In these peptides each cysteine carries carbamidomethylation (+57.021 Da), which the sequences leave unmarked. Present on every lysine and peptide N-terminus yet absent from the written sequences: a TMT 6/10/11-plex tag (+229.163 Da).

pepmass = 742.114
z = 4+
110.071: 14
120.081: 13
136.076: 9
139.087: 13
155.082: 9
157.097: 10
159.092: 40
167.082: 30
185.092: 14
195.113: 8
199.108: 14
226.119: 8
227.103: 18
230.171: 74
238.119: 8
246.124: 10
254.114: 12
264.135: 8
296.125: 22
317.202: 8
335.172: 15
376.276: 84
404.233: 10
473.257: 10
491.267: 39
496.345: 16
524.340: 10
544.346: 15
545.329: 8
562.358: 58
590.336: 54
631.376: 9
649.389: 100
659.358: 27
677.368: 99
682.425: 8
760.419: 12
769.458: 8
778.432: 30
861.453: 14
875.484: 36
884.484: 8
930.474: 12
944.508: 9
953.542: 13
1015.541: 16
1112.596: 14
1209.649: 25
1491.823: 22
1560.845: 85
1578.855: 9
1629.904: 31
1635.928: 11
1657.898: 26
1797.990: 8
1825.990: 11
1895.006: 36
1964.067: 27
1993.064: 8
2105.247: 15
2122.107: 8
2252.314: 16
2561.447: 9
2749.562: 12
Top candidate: SSSVSPSSWKS[+79.9663]PPAS[+79.9663]PESWK
Confidence in the match: probable
PTMs: phosphorylation on S11 and phosphorylation on S15
Calculated mass: 2964.4280 Da
Matched intensity: 72%
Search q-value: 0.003
Neutral mass: 2964.427 Da
Residues whose order the peaks leave open: P6-S7, S8-K10, S11-S15
Assignments:
157.10	int SP-CO
159.09	imm W
167.08	int SP-H2O
185.09	int SP
195.11	int PP
199.11	int PE-CO
227.10	int PE
230.17	cleaved tag
317.20	b1
376.28	y1
404.23	b2
473.26	b3-H2O
491.27	b3
544.35	y2-H2O
545.33	y2-NH3
562.36	y2
590.34	b4
631.38	y3-H2O
649.39	y3
659.36	b5-H2O
677.37	b5
760.42	y4-H2O
778.43	y4
861.45	b7
875.48	y5
930.47	b8-H2O
944.51	y6-H3PO4
1015.54	y7-H3PO4
1112.60	y8-H3PO4
1209.65	y9-H3PO4
1491.82	b10
1560.85	b11-H3PO4
1657.90	b12-H3PO4
1825.99	b14-H3PO4

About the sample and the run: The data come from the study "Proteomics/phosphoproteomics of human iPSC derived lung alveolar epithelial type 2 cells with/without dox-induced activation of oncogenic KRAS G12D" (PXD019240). The sample material stems from Homo sapiens. Experimental condition: strain: iPSC line with NKX2-1 GFP and SFTPC tdTomato reporters; material: iPSC-derived alveolar epithelial type 2 cells; genotype: doxycycline-inducible KRAS G12D in AAVS1; extract: phosphopeptide enrichment; tmt mix: doxycycline vs vehicle. The peptides result from digestion with trypsin. Measurements were performed with Q Exactive HF-X as the instrument. Where isotope peaks gave a fragment's charge, it was converted to its singly charged m/z.